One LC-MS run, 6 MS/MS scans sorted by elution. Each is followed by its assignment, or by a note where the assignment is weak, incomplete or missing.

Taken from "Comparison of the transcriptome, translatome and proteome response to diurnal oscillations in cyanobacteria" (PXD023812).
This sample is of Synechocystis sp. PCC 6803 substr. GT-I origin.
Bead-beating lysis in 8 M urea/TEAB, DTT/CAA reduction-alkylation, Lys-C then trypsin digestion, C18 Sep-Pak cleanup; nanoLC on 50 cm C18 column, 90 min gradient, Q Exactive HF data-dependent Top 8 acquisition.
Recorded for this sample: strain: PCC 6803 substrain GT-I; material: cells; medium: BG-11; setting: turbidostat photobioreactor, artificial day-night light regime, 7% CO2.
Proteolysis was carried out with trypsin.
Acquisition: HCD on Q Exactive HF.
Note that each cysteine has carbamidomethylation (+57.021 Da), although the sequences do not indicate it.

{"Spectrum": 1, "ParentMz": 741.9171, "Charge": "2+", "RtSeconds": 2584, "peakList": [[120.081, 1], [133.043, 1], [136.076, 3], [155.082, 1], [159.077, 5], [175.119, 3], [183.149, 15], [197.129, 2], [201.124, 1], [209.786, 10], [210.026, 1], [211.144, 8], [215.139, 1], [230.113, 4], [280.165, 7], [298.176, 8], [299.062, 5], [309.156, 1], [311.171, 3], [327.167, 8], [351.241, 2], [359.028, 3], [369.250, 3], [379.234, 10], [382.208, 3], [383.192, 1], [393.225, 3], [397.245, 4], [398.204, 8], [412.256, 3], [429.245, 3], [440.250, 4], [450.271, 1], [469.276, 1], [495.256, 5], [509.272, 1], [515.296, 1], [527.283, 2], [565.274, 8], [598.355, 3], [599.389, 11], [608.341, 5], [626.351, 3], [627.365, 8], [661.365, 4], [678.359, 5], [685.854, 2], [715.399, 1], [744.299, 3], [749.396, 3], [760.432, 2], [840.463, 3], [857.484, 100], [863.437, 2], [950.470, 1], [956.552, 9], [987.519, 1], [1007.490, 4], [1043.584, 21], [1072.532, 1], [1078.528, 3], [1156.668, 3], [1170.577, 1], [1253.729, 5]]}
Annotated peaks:
- 175.119: y1+ +R
- 661.365: y7+
- 760.432: y8+ +V
- 857.484: y9+ +P
- 429.245: y9++
- 956.552: y10+ +V
- 1043.584: y11+ +S
- 1156.668: y12+ +I
- 1253.729: y13+ +P
- 627.365: y13++
- 159.077: b2+ +TG
- 230.113: b3+ +A
- 327.167: b4+ +P
- 440.250: b5+ +I
- 527.283: b6+ +S
- 626.351: b7+ +V
- 840.463: y9-NH3+
- 309.156: b4-H2O+
- 509.272: b6-H2O+
- 608.341: b7-H2O+
- 412.256: a5+
- 598.355: a7+
- 183.149: int. PI-CO
- 197.129: int. VP
- 201.124: int. IS
- 211.144: int. PI
- 215.139: int. TL
- 280.165: int. PIS-H2O
- 298.176: int. PIS
- 397.245: int. PISV
Matches:
#1 TGAPISVPVGTGTLGR: 0.99
Modifications: none; Calculated monoisotopic mass: 1481.8202 Da; Species: Synechocystis sp.

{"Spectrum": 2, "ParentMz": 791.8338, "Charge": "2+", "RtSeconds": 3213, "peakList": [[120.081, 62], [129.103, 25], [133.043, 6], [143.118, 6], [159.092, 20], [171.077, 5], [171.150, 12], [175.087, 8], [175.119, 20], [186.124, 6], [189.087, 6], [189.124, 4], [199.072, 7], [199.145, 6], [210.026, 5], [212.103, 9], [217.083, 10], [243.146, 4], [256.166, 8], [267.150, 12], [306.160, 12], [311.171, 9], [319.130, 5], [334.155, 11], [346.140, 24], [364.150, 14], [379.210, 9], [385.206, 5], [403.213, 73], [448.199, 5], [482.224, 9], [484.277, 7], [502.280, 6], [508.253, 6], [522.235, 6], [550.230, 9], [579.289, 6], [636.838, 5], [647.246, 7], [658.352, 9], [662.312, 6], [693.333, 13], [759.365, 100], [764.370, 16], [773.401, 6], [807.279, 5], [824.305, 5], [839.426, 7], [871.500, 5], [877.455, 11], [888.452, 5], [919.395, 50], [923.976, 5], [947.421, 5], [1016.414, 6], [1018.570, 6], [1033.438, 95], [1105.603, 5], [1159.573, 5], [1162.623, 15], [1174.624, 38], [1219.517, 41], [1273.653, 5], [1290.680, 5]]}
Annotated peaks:
- 175.119: y1+ +R
- 306.160: y2+ +M
- 403.213: y3+ +P
- 502.280: y4+ +V
- 662.312: y5+ +C
- 759.365: y6+ +P
- 919.395: y7+ +C
- 1033.438: y8+ +N
- 1219.517: y9+ +W
- 217.083: b2+ +N(deam)T
- 364.150: b3+ +F
- 550.230: b4+ +W
- 824.305: b6+ +NC
- 1016.414: y8-NH3+
- 199.072: b2-H2O+
- 346.140: b3-H2O+
- 647.246: b5-NH3+
- 807.279: b6-NH3+
- 189.087: a2+
- 522.235: a4+
- 334.155: int. FW
- 448.199: int. FWN
- 120.081: imm. F
- 133.043: imm. C(cam)
- 159.092: imm. W
Matches:
#1 N(deam)TFWNCPCVPMR: 0.98
Modifications: deamidation on N1; Calculated monoisotopic mass: 1581.6527 Da; Species: Synechocystis sp.

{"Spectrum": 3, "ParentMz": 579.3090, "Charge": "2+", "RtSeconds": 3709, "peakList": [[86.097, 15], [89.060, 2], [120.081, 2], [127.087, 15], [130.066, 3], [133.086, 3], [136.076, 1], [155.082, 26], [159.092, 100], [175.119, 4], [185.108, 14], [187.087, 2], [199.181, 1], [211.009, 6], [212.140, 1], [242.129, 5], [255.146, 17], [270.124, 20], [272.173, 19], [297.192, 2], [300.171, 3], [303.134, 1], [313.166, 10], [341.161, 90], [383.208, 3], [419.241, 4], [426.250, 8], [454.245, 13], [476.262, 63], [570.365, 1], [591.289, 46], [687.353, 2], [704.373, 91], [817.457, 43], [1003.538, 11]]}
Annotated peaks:
- 175.119: y1+ +R
- 272.173: y2+ +P
- 419.241: y3+ +F
- 476.262: y4+ +G
- 591.289: y5+ +D
- 704.373: y6+ +L
- 817.457: y7+ +I
- 1003.538: y8+ +W
- 155.082: b2+ +(+26)-AG
- 341.161: b3+ +W
- 454.245: b4+ +I
- 255.146: y2-NH3+
- 687.353: y6-NH3+
- 127.087: a2+
- 313.166: a3+
- 426.250: a4+
- 300.171: int. WI
- 86.097: imm. L/I
- 120.081: imm. F
- 159.092: imm. W
Matches:
#1 (+26)-AGWILDGFPR: 0.90
Modifications: an acetaldehyde adduct on the N-terminus; Calculated monoisotopic mass: 1156.6029 Da; Species: Synechocystis sp.

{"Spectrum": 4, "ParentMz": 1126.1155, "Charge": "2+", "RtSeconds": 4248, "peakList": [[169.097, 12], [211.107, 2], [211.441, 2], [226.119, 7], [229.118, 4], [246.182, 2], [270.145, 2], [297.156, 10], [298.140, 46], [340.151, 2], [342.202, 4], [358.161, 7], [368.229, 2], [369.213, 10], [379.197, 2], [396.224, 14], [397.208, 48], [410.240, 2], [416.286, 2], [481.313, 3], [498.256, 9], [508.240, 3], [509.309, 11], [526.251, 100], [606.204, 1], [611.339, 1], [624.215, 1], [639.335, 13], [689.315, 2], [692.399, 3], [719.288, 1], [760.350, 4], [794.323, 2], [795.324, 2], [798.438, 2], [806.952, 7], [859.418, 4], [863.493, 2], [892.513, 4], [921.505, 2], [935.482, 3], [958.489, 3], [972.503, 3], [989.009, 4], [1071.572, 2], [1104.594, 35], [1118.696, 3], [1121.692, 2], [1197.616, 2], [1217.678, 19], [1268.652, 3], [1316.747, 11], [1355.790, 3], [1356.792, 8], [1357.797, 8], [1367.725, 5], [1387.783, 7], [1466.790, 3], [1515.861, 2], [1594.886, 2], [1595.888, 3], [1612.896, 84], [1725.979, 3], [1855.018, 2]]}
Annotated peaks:
- 246.182: y2+ +VK
- 416.286: y4+ +AV
- 692.399: y6+ +FE
- 892.513: y8+ +TV
- 1104.594: y10+ +PD
- 1217.678: y11+ +L
- 1316.747: y12+ +V
- 1387.783: y13+ +A
- 1612.896: y15+ +PQ
- 806.952: y15++
- 1725.979: y16+ +I
- 863.493: y16++
- 1855.018: y17+ +E
- 169.097: b2+ +(+26)-AA
- 298.140: b3+ +E
- 397.208: b4+ +V
- 526.251: b5+ +E
- 639.335: b6+ +I
- 935.482: b9+ +PQA
- 1594.886: y15-H2O+
- 798.438: y15-NH3++
- 379.197: b4-H2O+
- 508.240: b5-H2O+
- 270.145: a3+
- 369.213: a4+
- 498.256: a5+
- 611.339: a6+
- 211.107: int. EV-H2O
- 226.119: int. PQ
- 229.118: int. EV
- 297.156: int. PQA
- 340.151: int. EVE-H2O
- 342.202: int. VEI
- 358.161: int. EVE
- 396.224: int. PQAV
- 410.240: int. IPQA
- 509.309: int. PQAVL
- 689.315: int. PDTVFE
- 1595.888: y15-H2O+ isotope
Matches:
#1 (+26)-AAEVEIPQAVLPDTVFEAVVK: 0.90
Modifications: an acetaldehyde adduct on the N-terminus; Calculated monoisotopic mass: 2250.2148 Da; Species: Synechocystis sp.

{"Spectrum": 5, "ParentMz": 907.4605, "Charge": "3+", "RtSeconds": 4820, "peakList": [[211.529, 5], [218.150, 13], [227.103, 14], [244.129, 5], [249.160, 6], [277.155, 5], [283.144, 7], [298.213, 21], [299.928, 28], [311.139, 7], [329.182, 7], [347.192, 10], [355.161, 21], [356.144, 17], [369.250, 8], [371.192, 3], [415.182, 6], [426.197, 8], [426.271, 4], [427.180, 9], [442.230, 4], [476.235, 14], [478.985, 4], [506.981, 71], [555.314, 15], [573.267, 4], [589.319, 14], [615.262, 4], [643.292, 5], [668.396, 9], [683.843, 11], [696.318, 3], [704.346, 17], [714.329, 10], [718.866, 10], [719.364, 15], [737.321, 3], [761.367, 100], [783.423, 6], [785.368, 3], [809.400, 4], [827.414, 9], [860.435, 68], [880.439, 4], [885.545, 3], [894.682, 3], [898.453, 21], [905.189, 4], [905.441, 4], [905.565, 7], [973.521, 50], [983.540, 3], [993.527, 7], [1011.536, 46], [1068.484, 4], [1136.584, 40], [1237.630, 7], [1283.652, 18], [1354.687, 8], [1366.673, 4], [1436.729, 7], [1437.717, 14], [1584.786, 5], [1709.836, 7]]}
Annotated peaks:
- 218.150: y2+ +AK
- 347.192: y3+ +E
- 476.235: y4+ +E
- 589.319: y5+ +I
- 704.346: y6+ +D
- 761.367: y7+ +G
- 860.435: y8+ +V
- 973.521: y9+ +L
- 1136.584: y10+ +Y
- 1283.652: y11+ +F
- 1354.687: y12+ +A
- 1709.836: y15+ +PEQ(deam)
- 298.213: b3+ +AIL
- 369.250: b4+ +A
- 426.271: b5+ +G
- 555.314: b6+ +E
- 668.396: b7+ +L
- 783.423: b8+ +D
- 898.453: b9+ +D
- 1011.536: b10+ +L
- 1237.630: b12+ +PE
- 1366.673: b13+ +Q(deam)
- 1437.717: b14+ +A
- 1584.786: b15+ +F
- 329.182: y3-H2O+
- 880.439: b9-H2O+
- 993.527: b10-H2O+
- 983.540: a10+
- 227.103: int. PE
- 249.160: int. YL-CO
- 277.155: int. YL
- 283.144: int. FY-CO
- 311.139: int. FY
- 356.144: int. PEQ(deam)
- 371.192: int. LAGE
- 415.182: int. GELD
- 427.180: int. PEQ(deam)A
Matches:
#1 AILAGELDDLPEQ(deam)AFYLVGDIEEAK: 0.75
#2 AILAGELDDLPEQAFYLVGDIEEAK picked at isotope +1: 0.25
Deamidation and a 13C precursor both add about 1 Da.
Species: Synechocystis sp.

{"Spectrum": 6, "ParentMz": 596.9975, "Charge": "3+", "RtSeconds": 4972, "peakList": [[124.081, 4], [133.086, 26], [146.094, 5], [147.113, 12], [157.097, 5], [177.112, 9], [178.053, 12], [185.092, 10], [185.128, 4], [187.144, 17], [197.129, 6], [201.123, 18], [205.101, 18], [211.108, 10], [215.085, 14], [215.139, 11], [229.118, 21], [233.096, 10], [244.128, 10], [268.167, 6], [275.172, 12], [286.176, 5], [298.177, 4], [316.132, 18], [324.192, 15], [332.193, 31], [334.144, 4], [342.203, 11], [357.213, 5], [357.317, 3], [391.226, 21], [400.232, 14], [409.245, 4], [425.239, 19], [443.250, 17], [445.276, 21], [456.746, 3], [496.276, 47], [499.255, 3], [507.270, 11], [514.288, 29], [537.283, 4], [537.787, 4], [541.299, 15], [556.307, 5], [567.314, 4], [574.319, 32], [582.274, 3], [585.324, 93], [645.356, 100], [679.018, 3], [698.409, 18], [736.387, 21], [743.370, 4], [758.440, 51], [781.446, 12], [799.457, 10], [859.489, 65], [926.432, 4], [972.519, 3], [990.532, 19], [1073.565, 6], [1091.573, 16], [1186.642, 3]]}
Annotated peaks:
- 147.113: y1+ +K
- 275.172: y3+ +GA
- 332.193: y4+ +G
- 445.276: y5+ +L
- 574.319: y6+ +E
- 645.356: y7+ +A
- 758.440: y8+ +L
- 859.489: y9+ +T
- 990.532: y10+ +M
- 1091.573: y11+ +T
- 229.118: b2+ +(+26)-TT
- 342.203: b3+ +L
- 443.250: b4+ +T
- 514.288: b5+ +A
- 585.324: b6+ +A
- 698.409: b7+ +I
- 799.457: b8+ +T
- 556.307: y6-H2O+
- 972.519: y10-H2O+
- 1073.565: y11-H2O+
- 537.283: y11-H2O++
- 1186.642: y12-H2O+
- 211.108: b2-H2O+
- 324.192: b3-H2O+
- 425.239: b4-H2O+
- 496.276: b5-H2O+
- 567.314: b6-H2O+
- 781.446: b8-H2O+
- 201.123: a2+
- 185.128: int. AI
- 187.144: int. TL-CO
- 197.129: int. TL-H2O
- 205.101: int. TM-CO
- 215.085: int. TM-H2O
- 215.139: int. TL
- 233.096: int. TM
- 244.128: int. TAA
- 268.167: int. LTA-H2O
- 286.176: int. LTA
- 316.132: int. TMT-H2O
- 334.144: int. TMT
- 357.213: int. LTAA
- 537.787: y11-H2O++ isotope
Matches:
#1 (+26)-TTLTAAITMTLAELGGAK: 0.90
Modifications: an acetaldehyde adduct on the N-terminus; Calculated monoisotopic mass: 1787.9703 Da; Species: Synechocystis sp.